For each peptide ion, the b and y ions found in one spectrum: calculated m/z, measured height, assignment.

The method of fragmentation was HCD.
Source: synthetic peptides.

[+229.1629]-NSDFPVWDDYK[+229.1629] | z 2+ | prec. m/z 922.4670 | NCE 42
344.213=20.0 [b1+]
376.276=21.0 [y1+]
431.245=11.0 [b2+]
539.339=37.0 [y2+]
546.272=100.0 [b3+]
654.366=12.0 [y3+]
693.341=16.0 [b4+]
769.393=5.0 [y4+]
790.393=8.0 [b5+]
889.462=4.0 [b6+]
955.472=6.0 [y5+]
1054.541=1.0 [y6+]
1151.593=4.0 [y7+]

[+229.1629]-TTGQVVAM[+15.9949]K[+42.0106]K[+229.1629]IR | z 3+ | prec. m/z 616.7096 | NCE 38
175.119=92.0 [y1+]
288.203=12.0 [y2+]
323.234=11.0 [y3++]
331.218=38.0 [b1+]
432.266=16.0 [b2+]
489.287=22.0 [b3+]
517.323=7.0 [y6++]
566.857=6.0 [y7++]
645.461=7.0 [y3+]
708.932=5.0 [y10++]
716.414=100.0 [b5+]
759.455=11.0 [y11++]
780.963=12.0 [b10++]
837.505=10.0 [b11++]
886.520=15.0 [b7+]

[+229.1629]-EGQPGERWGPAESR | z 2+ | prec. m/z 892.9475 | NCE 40
175.119=64.0 [y1+]
262.151=100.0 [y2+]
359.213=41.0 [b1+]
391.194=6.0 [y3+]
416.234=33.0 [b2+]
492.259=11.0 [b7++]
544.293=86.0 [b3+]
559.283=17.0 [y5+]
616.305=26.0 [y6+]
621.305=16.0 [y11++]
698.367=16.0 [b5+]
713.845=35.0 [y13++]
762.376=11.0 [b12++]
802.384=37.0 [y7+]
805.892=7.0 [b13++]
827.410=27.0 [b6+]
958.485=11.0 [y8+]
983.511=8.0 [b7+]
1241.602=7.0 [y11+]
1523.744=9.0 [b12+]

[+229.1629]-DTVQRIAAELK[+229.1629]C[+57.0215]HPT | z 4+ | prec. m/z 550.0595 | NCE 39
217.118=100.0 [y2+]
345.197=10.0 [b1+]
354.177=2.0 [y3+]
415.240=8.0 [b5++]
446.245=6.0 [b2+]
471.782=1.0 [b6++]
507.301=3.0 [b7++]
542.819=5.0 [b8++]
545.313=7.0 [b3+]
562.010=31.0 [b11+++]
607.341=15.0 [b9++]
615.354=25.0 [b12+++]
628.337=1.0 [y9++]
661.040=15.0 [b13+++]
663.883=2.0 [b10++]
673.372=2.0 [b4+]

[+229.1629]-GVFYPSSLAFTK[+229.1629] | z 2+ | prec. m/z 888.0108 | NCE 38
287.192=42.0 [b1+]
376.276=38.0 [y1+]
386.260=78.0 [b2+]
477.323=34.0 [y2+]
533.328=100.0 [b3+]
540.319=1.0 [y8++]
624.392=30.0 [y3+]
695.429=24.0 [y4+]
696.392=55.0 [b4+]
793.445=1.0 [b5+]
808.513=6.0 [y5+]
880.477=5.0 [b6+]
895.545=6.0 [y6+]
967.509=8.0 [b7+]
982.577=6.0 [y7+]
1079.630=41.0 [y8+]
1151.630=7.0 [b9+]
1242.693=8.0 [y9+]
1298.698=3.0 [b10+]
1389.762=4.0 [y10+]